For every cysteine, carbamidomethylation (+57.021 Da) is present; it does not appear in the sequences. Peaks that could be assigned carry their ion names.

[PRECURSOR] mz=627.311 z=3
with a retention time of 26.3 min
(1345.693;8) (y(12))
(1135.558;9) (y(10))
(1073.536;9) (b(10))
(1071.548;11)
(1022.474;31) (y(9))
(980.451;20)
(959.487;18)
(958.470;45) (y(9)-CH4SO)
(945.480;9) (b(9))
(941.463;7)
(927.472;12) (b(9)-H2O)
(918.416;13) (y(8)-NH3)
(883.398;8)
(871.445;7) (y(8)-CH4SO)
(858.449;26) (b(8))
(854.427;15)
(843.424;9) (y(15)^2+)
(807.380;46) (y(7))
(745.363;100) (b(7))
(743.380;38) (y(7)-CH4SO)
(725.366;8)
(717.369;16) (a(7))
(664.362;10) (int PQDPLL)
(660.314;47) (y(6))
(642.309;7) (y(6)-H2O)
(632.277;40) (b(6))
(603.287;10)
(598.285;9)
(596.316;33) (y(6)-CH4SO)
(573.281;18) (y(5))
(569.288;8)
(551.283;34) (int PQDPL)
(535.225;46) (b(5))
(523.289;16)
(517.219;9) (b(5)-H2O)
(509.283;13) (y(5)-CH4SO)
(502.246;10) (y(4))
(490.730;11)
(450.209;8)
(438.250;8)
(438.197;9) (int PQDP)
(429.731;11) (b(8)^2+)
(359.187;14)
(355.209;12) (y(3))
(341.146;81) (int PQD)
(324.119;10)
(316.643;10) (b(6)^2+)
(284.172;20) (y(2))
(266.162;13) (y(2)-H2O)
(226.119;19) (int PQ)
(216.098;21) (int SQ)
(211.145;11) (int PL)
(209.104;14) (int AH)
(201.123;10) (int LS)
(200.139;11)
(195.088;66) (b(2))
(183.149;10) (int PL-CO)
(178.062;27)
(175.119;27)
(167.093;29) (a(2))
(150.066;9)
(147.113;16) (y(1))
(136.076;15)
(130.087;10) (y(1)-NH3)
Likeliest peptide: GHPQDPLLSQFSAM[Oxidation]AHK
Match probability: 99%
Formula: C82H126N24O25S | Matched intensity: 79% | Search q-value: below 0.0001 | Species: Homo sapiens

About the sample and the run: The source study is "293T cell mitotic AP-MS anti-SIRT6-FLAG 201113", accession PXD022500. Sample from Homo sapiens. The sample: strain: HEK293T; material: cells; treatment: paclitaxel (mitotic arrest); time: mitosis; medium: DMEM with 10% fetal bovine serum; extract: anti-FLAG immunoprecipitation, in-gel digest. The digesting enzyme was trypsin. The peptide ions were fragmented by HCD; the mass spectrometer was Q Exactive HF.